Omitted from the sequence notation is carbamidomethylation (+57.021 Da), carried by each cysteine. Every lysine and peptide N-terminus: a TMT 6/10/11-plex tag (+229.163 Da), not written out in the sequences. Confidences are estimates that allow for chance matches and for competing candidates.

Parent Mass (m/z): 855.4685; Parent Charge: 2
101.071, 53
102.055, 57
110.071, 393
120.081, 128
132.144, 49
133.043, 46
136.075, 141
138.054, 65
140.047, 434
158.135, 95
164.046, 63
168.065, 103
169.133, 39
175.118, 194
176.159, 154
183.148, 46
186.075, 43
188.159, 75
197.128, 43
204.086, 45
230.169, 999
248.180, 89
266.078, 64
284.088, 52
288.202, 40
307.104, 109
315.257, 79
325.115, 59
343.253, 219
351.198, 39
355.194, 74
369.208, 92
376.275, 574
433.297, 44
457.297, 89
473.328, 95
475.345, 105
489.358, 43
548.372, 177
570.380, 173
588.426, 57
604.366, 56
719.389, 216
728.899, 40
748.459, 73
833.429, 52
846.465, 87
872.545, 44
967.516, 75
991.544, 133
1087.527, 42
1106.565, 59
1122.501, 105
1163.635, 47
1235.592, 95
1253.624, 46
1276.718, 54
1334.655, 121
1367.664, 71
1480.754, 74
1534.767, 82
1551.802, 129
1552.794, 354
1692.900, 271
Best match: LNFDNECLVK - 99%
Matched intensity: 44%
Source protein: RCC1-like domain-containing protein (NEMVEDRAFT_v1g91723, A7RSK3)
Residues: 441-450
Taxon: Nematostella vectensis
Residues whose order the peaks leave open: none
Ions assigned:
101.071, 53 unknown
102.055, 57 immonium E
110.071, 393 unknown
120.081, 128 immonium F
132.144, 49 unknown
133.043, 46 immonium C(cam)
136.075, 141 unknown
138.054, 65 unknown
140.047, 434 unknown
158.135, 95 unknown
164.046, 63 unknown
168.065, 103 unknown
169.133, 39 unknown
175.118, 194 unknown
176.159, 154 unknown
183.148, 46 unknown
186.075, 43 unknown
188.159, 75 unknown
197.128, 43 unknown
204.086, 45 unknown
230.169, 999 tag ion
248.180, 89 unknown
266.078, 64 unknown
284.088, 52 unknown
288.202, 40 unknown
307.104, 109 unknown
315.257, 79 a1
325.115, 59 unknown
343.253, 219 b1
351.198, 39 unknown
355.194, 74 unknown
369.208, 92 unknown
376.275, 574 y1
433.297, 44 unknown
457.297, 89 b2
473.328, 95 unknown
475.345, 105 y2
489.358, 43 unknown
548.372, 177 unknown
570.380, 173 unknown
588.426, 57 y3
604.366, 56 b3
719.389, 216 b4
728.899, 40 unknown
748.459, 73 y4
833.429, 52 b5
846.465, 87 precursor-H2O++
872.545, 44 unknown
967.516, 75 unknown
991.544, 133 y6
1087.527, 42 unknown
1106.565, 59 y7
1122.501, 105 b7
1163.635, 47 unknown
1235.592, 95 b8
1253.624, 46 y8
1276.718, 54 unknown
1334.655, 121 b9
1367.664, 71 y9
1480.754, 74 unknown
1534.767, 82 unknown
1551.802, 129 unknown
1552.794, 354 unknown
1692.900, 271 unknown

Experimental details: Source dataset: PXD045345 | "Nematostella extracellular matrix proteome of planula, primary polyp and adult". Sample species: Nematostella vectensis. The proteins were cleaved with trypsin. MS instrument: Q Exactive.